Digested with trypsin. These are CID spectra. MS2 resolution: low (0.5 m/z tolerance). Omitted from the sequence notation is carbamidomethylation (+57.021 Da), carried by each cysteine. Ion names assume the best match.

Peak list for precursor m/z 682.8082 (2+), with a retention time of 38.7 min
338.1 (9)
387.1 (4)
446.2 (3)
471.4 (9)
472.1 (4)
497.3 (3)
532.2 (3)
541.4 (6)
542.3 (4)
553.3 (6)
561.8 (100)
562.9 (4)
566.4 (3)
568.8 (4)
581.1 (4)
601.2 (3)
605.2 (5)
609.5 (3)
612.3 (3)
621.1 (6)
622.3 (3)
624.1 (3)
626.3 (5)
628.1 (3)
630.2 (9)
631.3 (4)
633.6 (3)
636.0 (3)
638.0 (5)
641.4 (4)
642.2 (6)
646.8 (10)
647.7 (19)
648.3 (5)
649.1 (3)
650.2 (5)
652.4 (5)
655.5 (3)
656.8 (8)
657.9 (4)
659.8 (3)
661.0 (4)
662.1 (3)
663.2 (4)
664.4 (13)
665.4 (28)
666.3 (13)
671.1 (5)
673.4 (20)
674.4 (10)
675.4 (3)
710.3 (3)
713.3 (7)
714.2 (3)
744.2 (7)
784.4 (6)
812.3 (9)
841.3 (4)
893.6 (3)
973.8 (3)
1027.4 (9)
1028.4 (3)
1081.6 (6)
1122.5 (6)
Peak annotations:
m/z 338.1: y2 +YR
m/z 621.1: y5 +PAD
m/z 1081.6: y9
m/z 647.7: y11 2+ +PD
m/z 581.1: b6
m/z 744.2: b7 +Y
m/z 841.3: b8 +P
m/z 1027.4: b10 +AD
m/z 622.3: y5 13C
m/z 1028.4: b10 13C
Top hit: APDPAEYPADYR
Match probability: 0.99
Other candidates: none in contention
Modifications: none
Monoisotopic mass: 1363.6044 Da
Precursor mass error: -1.9 ppm
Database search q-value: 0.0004
Measured neutral mass: 1363.602 Da
Order taken from the database: P2-D3, P4-E6, A9-D10, Y11-R12